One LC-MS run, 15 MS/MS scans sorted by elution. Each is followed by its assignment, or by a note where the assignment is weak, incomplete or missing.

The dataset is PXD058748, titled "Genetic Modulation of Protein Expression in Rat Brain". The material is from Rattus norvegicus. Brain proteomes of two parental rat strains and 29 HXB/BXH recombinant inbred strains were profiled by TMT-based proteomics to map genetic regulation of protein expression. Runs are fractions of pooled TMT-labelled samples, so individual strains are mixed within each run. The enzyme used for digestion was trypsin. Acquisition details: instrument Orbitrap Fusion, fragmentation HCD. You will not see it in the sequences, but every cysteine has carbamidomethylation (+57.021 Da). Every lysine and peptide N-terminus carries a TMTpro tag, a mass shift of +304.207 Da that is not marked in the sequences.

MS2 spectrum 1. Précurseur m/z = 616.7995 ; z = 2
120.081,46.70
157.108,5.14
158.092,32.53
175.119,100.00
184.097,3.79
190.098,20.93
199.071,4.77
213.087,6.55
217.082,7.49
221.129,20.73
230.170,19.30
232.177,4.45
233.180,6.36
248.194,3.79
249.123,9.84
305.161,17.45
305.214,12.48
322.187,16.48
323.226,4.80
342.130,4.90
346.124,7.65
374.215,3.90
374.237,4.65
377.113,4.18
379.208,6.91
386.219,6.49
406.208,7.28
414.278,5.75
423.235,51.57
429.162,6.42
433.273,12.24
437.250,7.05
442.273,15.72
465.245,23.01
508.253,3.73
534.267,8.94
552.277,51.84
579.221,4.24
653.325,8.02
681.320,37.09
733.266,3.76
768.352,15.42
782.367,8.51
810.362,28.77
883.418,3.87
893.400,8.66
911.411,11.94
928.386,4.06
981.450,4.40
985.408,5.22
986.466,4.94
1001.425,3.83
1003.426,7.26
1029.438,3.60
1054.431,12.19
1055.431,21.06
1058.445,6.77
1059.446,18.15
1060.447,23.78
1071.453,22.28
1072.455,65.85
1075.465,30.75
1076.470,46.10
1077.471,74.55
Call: CSEETFR
ID confidence: 0.98
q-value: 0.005
Annotation:
ion	m/z
F immonium	120.081
y1-H2O	157.108
y1-NH3	158.092
y1	175.119
internal SE-H2O	199.071
internal SE	217.082
internal TF-CO	221.129
internal TF	249.123
y2-NH3	305.161
intact tag	305.214
y2	322.187
internal SEE	346.124
y3-NH3	406.208
y3	423.235
a1	437.250
b1	465.245
b2-H2O	534.267
b2	552.277
a3	653.325
b3	681.320
y6	768.352
a4	782.367
b4	810.362
a5	883.418
b5-H2O	893.400
b5	911.411

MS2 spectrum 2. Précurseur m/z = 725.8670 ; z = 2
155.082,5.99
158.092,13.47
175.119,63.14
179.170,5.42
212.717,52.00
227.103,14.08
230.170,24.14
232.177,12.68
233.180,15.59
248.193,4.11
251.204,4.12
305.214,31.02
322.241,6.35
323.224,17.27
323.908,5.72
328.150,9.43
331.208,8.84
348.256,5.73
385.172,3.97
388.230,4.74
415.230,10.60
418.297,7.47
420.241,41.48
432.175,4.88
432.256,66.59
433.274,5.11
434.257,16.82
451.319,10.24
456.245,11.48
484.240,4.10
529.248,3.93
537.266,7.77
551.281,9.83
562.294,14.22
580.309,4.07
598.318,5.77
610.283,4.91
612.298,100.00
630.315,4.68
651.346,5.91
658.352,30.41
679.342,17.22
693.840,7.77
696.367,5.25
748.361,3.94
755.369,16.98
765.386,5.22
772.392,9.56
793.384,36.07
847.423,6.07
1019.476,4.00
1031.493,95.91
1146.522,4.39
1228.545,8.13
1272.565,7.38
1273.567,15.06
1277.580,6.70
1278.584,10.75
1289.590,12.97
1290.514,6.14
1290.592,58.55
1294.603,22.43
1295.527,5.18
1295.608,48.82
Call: DMQNPETGVR
ID confidence: 0.99
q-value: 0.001 | From protein: Regulator of G-protein signaling 9 (Rgs9, P49805) | Organism: Rattus norvegicus
Annotation:
ion	m/z
y1-NH3	158.092
y1	175.119
intact tag	305.214
internal PET	328.150
y3	331.208
internal PETG	385.172
y4-NH3	415.230
b1	420.241
y4	432.256
internal PETGV	484.240
b2	551.281
a3	651.346
y6	658.352
b3	679.342
y7-NH3	755.369
a4	765.386
y7	772.392
b4	793.384
b6	1019.476
y9	1031.493

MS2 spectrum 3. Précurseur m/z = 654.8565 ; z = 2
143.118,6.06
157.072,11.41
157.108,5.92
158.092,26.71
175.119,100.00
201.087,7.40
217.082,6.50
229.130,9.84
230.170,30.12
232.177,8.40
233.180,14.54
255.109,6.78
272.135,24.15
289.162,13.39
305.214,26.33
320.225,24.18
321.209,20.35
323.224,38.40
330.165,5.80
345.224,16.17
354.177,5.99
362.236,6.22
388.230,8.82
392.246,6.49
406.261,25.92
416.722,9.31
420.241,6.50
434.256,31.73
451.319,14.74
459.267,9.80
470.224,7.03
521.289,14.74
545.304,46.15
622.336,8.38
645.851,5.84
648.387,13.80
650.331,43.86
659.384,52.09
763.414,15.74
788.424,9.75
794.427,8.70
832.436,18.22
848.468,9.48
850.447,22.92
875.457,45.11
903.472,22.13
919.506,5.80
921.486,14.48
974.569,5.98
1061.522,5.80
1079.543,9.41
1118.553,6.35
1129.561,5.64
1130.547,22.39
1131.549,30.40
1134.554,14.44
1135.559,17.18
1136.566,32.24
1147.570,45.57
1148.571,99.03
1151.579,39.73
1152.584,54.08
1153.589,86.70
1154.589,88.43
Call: ESELSAVNR
ID confidence: 0.99
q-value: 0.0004
Annotation:
ion	m/z
y1-H2O	157.108
y1-NH3	158.092
y1	175.119
y2-NH3	272.135
y2	289.162
intact tag	305.214
internal SEL	330.165
y3	388.230
a1	406.261
b1	434.256
y4	459.267
b2	521.289
a3	622.336
precursor-H2O^2	645.851
b3	650.331
y6	659.384
b4	763.414
y7	788.424
b5-H2O	832.436
b5	850.447
y8	875.457
b6-H2O	903.472
b6	921.486

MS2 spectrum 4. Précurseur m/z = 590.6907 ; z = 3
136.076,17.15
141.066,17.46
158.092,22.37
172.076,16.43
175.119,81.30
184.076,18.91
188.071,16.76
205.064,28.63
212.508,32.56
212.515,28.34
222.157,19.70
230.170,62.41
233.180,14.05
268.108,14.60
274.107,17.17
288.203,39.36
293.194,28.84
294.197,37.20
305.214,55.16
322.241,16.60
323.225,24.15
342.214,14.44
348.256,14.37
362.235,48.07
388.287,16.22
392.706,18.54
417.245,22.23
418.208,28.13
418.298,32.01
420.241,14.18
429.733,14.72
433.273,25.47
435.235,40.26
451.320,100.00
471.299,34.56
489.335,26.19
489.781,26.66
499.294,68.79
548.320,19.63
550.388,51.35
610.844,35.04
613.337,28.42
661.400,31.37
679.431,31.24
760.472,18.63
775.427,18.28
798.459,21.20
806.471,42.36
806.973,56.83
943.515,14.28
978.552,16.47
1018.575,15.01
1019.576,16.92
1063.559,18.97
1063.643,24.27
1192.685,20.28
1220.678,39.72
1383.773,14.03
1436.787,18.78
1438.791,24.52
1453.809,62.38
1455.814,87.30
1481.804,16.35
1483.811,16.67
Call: TRETVSIEVK
ID confidence: 0.90
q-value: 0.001 | From protein: Methyl-CpG-binding protein 2 (Mecp2, Q00566) | Organism: Rattus norvegicus
Annotation:
ion	m/z
intact tag	305.214
y1	451.320
b6^2	489.781
y2	550.388
b8^2	610.844
y3	679.431
b4-NH3	775.427
b6	978.552
a8	1192.685
b8	1220.678

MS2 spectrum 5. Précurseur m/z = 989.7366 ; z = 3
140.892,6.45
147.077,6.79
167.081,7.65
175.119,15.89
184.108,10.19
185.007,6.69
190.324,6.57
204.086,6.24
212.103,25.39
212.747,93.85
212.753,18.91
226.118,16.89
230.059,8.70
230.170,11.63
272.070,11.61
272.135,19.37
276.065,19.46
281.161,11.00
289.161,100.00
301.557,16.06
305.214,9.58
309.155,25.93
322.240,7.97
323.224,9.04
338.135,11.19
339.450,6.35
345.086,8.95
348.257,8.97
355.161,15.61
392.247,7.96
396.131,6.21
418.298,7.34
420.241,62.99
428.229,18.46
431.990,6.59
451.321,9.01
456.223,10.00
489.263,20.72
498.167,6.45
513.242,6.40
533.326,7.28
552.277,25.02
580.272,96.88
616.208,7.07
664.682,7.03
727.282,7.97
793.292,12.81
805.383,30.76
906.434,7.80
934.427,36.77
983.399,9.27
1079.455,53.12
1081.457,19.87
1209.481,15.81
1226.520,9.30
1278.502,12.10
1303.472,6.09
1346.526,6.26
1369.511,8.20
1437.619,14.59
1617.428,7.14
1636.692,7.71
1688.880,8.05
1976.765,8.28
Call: DCPQECDCPPNFPTAM(ox)YCDNR
ID confidence: 0.90
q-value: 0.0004 | From protein: Fibromodulin (Fmod, P50609) | Organism: Rattus norvegicus
Annotation:
ion	m/z
y1	175.119
y2-NH3	272.135
y2	289.161
intact tag	305.214
internal PPN	309.155
internal PQE	355.161
a1	392.247
b1	420.241
internal PPNF	456.223
a2	552.277
b2	580.272
y5	727.282
b4	805.383
a5	906.434
b5	934.427
y9-CH4SO	1079.455
b7	1209.481
y10-CH4SO	1226.520
b8	1369.511
y12-CH4SO	1437.619

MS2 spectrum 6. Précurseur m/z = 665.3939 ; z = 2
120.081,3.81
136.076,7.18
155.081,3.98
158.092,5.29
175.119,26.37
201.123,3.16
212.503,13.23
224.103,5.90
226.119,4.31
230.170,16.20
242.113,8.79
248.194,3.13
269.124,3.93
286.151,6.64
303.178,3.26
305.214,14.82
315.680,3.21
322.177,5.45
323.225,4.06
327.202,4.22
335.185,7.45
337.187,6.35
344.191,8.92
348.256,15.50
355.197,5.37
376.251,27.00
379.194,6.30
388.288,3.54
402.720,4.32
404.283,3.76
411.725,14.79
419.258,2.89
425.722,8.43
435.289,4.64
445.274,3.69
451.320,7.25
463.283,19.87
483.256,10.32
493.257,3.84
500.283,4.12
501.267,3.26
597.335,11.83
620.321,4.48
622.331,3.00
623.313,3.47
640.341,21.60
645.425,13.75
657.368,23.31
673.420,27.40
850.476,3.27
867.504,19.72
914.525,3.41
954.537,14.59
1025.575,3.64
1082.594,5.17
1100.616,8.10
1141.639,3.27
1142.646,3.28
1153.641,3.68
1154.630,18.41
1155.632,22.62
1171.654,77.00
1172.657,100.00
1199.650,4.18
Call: ASPLPGSLQR
ID confidence: 0.99
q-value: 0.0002 | From protein: CLIP-associating protein 2 (Clasp2, Q99JD4) | Organism: Rattus norvegicus
Annotation:
ion	m/z
y1-NH3	158.092
y1	175.119
internal PGS-H2O	224.103
internal PGS	242.113
y2-NH3	286.151
y2	303.178
intact tag	305.214
a1	348.256
internal LPGS	355.197
b1	376.251
a2	435.289
b2-H2O	445.274
b2	463.283
internal PGSLQ	483.256
y6-NH3	640.341
a4	645.425
y6	657.368
b4	673.420
y8-NH3	850.476
y8	867.504
b7	914.525
y9	954.537

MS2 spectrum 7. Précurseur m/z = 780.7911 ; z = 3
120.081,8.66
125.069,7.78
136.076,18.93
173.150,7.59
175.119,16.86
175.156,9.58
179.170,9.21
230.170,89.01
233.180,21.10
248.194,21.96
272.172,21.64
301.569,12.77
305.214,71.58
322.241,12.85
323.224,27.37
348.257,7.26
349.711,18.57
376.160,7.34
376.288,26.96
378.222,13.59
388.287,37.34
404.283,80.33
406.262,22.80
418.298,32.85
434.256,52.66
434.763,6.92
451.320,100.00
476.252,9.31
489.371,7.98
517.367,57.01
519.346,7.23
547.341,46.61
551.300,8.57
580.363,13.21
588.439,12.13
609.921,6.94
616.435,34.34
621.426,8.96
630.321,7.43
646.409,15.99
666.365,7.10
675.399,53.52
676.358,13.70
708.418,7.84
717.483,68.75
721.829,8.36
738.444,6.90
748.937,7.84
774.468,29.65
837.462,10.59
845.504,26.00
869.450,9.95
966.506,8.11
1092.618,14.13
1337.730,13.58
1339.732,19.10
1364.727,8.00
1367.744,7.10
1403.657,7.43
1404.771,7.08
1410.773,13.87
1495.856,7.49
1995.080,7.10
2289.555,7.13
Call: ELQVAPKEEQEK
ID confidence: 0.99
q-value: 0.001 | From protein: Synaptotagmin-5 (Syt5, P47861) | Organism: Rattus norvegicus
Annotation:
ion	m/z
intact tag	305.214
a1	406.262
b1	434.256
y1	451.320
a2	519.346
b2	547.341
y2	580.363
b3	675.399
y3	708.418
b4	774.468
y4	837.462
b5	845.504
y5	966.506
y7	1495.856

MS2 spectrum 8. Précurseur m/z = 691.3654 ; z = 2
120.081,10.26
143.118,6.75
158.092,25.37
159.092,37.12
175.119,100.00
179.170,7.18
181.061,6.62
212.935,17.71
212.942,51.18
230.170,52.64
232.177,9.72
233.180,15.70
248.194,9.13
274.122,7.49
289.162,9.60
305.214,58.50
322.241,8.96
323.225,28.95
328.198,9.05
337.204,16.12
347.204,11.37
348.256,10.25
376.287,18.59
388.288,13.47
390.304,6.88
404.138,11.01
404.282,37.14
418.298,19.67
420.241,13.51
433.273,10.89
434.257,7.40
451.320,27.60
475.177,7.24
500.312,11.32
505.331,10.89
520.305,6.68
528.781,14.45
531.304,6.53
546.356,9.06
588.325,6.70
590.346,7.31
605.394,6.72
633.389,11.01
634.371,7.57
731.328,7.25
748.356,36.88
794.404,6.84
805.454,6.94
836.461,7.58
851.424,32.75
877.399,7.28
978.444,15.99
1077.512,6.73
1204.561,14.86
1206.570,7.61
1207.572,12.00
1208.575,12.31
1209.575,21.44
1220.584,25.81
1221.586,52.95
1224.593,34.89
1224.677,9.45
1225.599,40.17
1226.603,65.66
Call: VTECGWAVR
ID confidence: 0.99
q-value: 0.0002 | From protein: Cyclin-G-associated kinase (Gak, P97874) | Organism: Rattus norvegicus
Annotation:
ion	m/z
y1-NH3	158.092
W immonium	159.092
y1	175.119
intact tag	305.214
y3-NH3	328.198
a1	376.287
internal CGW	404.138
b1	404.282
internal CGWA	475.177
b2	505.331
y4	531.304
y5	588.325
b3	634.371
y6-NH3	731.328
y6	748.356
b4	794.404
b5	851.424
y7	877.399
y8	978.444

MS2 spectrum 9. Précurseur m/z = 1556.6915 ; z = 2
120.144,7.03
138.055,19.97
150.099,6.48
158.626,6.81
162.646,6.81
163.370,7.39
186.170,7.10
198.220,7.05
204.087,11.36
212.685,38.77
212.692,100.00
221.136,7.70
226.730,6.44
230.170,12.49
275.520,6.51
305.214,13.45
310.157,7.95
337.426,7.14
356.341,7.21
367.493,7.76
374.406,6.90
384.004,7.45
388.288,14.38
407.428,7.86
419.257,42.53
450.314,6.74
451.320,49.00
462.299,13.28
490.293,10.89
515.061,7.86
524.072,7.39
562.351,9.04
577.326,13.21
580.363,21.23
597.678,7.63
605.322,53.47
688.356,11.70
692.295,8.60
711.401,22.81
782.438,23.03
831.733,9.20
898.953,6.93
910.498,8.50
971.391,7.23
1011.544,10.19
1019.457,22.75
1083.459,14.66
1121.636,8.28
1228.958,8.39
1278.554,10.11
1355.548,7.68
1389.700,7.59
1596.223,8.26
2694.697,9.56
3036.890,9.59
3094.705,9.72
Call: NADM(ox)SEDMQQDAVDCATQAMEK
ID confidence: 0.90
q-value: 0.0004 | From protein: Dynein light chain 2, cytoplasmic (Dynll2, Q78P75) | Organism: Rattus norvegicus
Annotation:
ion	m/z
intact tag	305.214
b1	419.257
y1	451.320
a2	462.299
b2	490.293
y2-H2O	562.351
a3	577.326
y2	580.363
b3	605.322
b4-CH4SO	688.356
y3	711.401
y4	782.438
y5	910.498
y6	1011.544
b7-CH4SO	1019.457
b7	1083.459
b9-CH4SO	1278.554

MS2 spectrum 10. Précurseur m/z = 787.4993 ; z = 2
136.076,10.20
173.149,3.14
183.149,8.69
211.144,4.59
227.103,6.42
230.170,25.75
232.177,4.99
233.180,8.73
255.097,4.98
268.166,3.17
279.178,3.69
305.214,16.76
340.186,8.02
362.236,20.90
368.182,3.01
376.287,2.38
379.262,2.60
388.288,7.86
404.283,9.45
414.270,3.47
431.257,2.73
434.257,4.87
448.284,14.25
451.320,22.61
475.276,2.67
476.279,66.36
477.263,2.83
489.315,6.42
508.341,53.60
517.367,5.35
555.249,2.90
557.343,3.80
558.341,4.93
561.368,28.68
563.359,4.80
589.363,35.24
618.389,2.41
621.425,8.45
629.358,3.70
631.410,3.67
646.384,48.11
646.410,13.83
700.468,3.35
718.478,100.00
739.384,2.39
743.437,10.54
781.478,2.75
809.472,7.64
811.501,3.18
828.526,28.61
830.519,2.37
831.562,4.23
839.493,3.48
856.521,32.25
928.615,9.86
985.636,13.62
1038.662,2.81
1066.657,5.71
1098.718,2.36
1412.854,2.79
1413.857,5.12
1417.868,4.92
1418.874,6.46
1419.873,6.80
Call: GNLGPLPLGK
ID confidence: 0.99
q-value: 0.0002 | From protein: Triple functional domain protein (Trio, F1M0Z1) | Organism: Rattus norvegicus
Annotation:
ion	m/z
internal PL-CO	183.149
internal PL	211.144
internal LGP	268.166
intact tag	305.214
b1	362.236
a2	448.284
y1	451.320
b2	476.279
y2	508.341
a3	561.368
b3	589.363
a4	618.389
y3	621.425
b4-NH3	629.358
b4	646.384
y4-H2O	700.468
y4	718.478
b5	743.437
a6	828.526
y5	831.562
b6-NH3	839.493
b6	856.521
y6	928.615
y7	985.636
a8	1038.662
b8	1066.657
y8	1098.718

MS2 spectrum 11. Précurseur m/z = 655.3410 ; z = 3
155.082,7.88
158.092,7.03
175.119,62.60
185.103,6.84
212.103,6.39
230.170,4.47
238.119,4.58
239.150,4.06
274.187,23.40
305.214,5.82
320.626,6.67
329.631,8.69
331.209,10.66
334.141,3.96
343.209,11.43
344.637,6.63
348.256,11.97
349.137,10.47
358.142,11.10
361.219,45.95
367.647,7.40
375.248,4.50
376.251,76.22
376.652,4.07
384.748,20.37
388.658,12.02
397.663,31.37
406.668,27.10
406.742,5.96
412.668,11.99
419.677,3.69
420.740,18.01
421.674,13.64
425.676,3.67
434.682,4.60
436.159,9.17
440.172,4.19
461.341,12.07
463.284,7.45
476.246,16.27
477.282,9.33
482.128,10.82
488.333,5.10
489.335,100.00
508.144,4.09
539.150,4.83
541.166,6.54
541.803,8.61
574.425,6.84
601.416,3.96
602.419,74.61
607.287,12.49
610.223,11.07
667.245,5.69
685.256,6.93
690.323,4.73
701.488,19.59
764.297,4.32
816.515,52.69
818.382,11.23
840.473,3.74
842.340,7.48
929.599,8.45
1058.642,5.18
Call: AFEVWHEREDSVR
ID confidence: 0.50
Annotation:
ion	m/z
y1-NH3	158.092
y1	175.119
y2	274.187
intact tag	305.214
y3-H2O	343.209
a1	348.256
y3	361.219
b1	376.251
y4	476.246
y9^2	607.287

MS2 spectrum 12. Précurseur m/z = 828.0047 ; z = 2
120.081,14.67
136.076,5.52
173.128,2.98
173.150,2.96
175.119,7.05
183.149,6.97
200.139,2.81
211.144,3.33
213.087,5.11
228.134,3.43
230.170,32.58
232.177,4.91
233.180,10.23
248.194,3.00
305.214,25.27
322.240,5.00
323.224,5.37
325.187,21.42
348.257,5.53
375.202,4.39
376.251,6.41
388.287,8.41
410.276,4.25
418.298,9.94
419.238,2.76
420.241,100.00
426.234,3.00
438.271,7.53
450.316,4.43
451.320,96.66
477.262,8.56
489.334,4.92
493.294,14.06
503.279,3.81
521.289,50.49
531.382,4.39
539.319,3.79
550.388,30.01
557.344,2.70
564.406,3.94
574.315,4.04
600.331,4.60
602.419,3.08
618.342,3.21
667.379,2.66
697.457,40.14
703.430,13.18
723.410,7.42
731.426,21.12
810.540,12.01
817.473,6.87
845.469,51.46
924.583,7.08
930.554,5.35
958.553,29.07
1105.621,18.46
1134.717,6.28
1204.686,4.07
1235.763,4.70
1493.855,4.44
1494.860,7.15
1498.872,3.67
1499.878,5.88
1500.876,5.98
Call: DTPLNIFVK
ID confidence: 0.99
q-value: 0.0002
Annotation:
ion	m/z
F immonium	120.081
internal PL-CO	183.149
internal LN-CO	200.139
internal PL	211.144
internal LN	228.134
intact tag	305.214
internal PLN	325.187
internal NIF	375.202
b1	420.241
internal TPLN	426.234
internal PLNI	438.271
y1	451.320
a2	493.294
b2-H2O	503.279
b2	521.289
y2	550.388
b3-H2O	600.331
b3	618.342
y3	697.457
a4	703.430
b4	731.426
y4	810.540
a5	817.473
b5	845.469
y5	924.583
a6	930.554
b6	958.553
b7	1105.621
y7	1134.717
b8	1204.686
y8	1235.763

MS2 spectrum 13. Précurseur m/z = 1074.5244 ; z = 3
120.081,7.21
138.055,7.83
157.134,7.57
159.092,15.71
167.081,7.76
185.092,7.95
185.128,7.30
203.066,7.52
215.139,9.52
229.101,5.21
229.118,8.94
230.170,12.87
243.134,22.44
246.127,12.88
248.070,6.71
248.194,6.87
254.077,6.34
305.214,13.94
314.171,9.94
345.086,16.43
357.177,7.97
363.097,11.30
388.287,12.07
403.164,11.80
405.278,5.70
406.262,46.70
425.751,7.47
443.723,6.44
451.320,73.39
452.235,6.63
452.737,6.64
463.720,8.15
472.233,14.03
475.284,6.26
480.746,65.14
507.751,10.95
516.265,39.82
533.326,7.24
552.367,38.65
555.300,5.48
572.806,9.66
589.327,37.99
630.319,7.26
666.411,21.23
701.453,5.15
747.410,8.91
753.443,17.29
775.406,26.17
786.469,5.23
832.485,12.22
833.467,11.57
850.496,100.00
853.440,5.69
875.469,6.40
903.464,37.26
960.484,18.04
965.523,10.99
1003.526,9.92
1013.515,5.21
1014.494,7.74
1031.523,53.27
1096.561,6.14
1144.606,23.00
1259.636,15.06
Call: M(ox)SNWQGAIDSCLEALEMDPSNTK
ID confidence: 0.85
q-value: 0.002
Annotation:
ion	m/z
W immonium	159.092
intact tag	305.214
internal LEA	314.171
internal DSC-H2O	345.086
internal GAID	357.177
internal DSC	363.097
internal CLE	403.164
y5^2	425.751
y1	451.320
b2-CH4SO	475.284
y2	552.367
b3-CH4SO	589.327
y3	666.411
y4	753.443
b4-CH4SO	775.406
y5-H2O	832.485
y5-NH3	833.467
y5	850.496
b5-CH4SO	903.464
b6-CH4SO	960.484
y6	965.523
b7-CH4SO	1031.523
y7	1096.561
b8-CH4SO	1144.606
b9-CH4SO	1259.636

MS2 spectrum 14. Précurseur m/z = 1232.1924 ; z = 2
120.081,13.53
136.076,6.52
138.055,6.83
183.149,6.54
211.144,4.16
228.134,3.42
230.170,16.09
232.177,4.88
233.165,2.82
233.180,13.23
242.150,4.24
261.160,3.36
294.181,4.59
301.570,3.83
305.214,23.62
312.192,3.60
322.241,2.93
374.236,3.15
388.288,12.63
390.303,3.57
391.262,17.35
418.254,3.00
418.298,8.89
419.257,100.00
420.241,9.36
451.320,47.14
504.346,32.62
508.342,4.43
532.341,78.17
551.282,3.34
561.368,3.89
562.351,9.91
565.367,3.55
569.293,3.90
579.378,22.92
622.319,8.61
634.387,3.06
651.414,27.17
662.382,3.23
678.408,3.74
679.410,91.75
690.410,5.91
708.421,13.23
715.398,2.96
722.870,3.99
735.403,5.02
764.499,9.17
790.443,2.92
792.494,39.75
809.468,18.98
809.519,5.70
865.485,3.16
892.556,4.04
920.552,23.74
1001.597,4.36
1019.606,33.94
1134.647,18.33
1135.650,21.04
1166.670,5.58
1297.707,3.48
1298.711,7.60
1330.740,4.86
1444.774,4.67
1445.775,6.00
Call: NLFIQVDYFPLTEQK
ID confidence: 0.99
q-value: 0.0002 | From protein: Contactin-associated protein 1 (Cntnap1, P97846) | Organism: Rattus norvegicus
Annotation:
ion	m/z
F immonium	120.081
Y immonium	136.076
internal PL-CO	183.149
internal PL	211.144
internal QV	228.134
internal LF-CO	233.165
internal IQ	242.150
internal LF	261.160
internal PLT-H2O	294.181
intact tag	305.214
internal PLT	312.192
a1	391.262
b1	419.257
y1	451.320
a2	504.346
b2	532.341
y2-H2O	561.368
y2-NH3	562.351
internal PLTEQ	569.293
y2	579.378
a3	651.414
b3-NH3	662.382
b3	679.410
y3-H2O	690.410
y3	708.421
a4	764.499
b4	792.494
y4	809.468
a5	892.556
b5	920.552
b7	1134.647
b7 13C	1135.650
y7	1166.670
b8	1297.707
b9	1444.774
b9 13C	1445.775

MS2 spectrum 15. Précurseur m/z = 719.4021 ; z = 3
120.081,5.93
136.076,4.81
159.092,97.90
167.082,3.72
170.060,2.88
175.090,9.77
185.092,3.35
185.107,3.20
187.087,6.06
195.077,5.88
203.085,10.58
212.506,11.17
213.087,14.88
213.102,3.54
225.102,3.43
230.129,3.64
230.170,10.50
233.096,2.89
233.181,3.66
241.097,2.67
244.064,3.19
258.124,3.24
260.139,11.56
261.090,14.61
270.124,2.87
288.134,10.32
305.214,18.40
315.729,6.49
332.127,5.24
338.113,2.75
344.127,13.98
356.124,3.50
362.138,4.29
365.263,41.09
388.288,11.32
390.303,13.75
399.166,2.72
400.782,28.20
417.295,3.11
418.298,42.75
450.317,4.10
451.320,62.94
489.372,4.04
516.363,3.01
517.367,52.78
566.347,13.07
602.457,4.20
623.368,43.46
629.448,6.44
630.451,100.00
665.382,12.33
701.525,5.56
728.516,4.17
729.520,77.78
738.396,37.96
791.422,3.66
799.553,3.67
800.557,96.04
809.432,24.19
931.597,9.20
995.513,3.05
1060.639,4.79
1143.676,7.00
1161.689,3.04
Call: IVLVAMETWADGDK
ID confidence: 0.99
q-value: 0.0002 | From protein: ADAM metallopeptidase domain 11 (Adam11, D4A6U1) | Organism: Rattus norvegicus
Annotation:
ion	m/z
W immonium	159.092
internal AM-CO	175.090
internal AM	203.085
internal WA-CO	230.129
internal ME-CO	233.096
internal WA	258.124
internal TW-CO	260.139
internal ME	261.090
internal TW-H2O	270.124
internal TW	288.134
intact tag	305.214
internal AME	332.127
internal MET-H2O	344.127
internal MET	362.138
a1	390.303
b1	418.298
y1	451.320
a2	489.372
b2	517.367
y2	566.347
a3	602.457
y3	623.368
b3	630.451
a4	701.525
b4	729.520
y4	738.396
y5-H2O	791.422
b5	800.557
y5	809.432
b6	931.597
y6	995.513
b7	1060.639
b8-H2O	1143.676
b8	1161.689